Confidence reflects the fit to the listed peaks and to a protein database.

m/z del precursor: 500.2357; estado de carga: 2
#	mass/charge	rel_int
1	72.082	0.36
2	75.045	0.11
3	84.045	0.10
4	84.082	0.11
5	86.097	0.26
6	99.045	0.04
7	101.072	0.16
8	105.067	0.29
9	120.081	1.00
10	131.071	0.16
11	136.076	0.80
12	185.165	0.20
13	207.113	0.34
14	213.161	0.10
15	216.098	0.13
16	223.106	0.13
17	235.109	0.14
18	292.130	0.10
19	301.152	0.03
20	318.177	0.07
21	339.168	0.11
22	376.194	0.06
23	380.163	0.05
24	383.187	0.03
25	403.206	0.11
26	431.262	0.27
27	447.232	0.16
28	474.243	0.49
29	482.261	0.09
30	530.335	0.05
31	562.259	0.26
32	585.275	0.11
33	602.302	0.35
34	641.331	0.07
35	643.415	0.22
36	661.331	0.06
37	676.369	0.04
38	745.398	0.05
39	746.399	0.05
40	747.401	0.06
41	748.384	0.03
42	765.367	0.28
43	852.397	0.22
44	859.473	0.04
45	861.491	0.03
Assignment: FSYQANNR (0.99)
Modified residues: none; Calculated mass: 998.4570 Da; Precursor error: -0.1 ppm; Bond coverage: 5 of 7; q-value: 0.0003; Protein: FoP domain-containing protein, putative (PF3D7_0519700, C0H4F1); Location: 28-35; Measured neutral mass: 998.457 Da
Explained peaks:
  403.206 y(3)
  474.243 y(4)
  602.302 y(5)
  765.367 y(6)
  383.187 y(6)²⁺
  852.397 y(7)
  235.109 b(2)
  585.275 y(5)-NH3
  380.163 b(3)-H2O
  207.113 a(2)
  292.130 internal YQ
  84.045 imm. Q-NH3
  101.072 imm. Q
  120.081 imm. F
  136.076 imm. Y

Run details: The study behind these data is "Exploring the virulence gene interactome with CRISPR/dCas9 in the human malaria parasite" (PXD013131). Species sampled: Plasmodium falciparum 3D7. The study identifies proteins associated with var virulence gene regulatory elements in Plasmodium falciparum by targeting a tagged, catalytically inactive Cas9 to var promoters or introns, cross-linking, and immunoprecipitating chromatin for label-free proteomics. A non-targeted dCas9 strain served as background control, with replicate immunoprecipitations per strain. Sample details: strain: 3D7. Protein cleavage by trypsin. Precursors were fragmented using HCD; instrument: Q Exactive HF-X.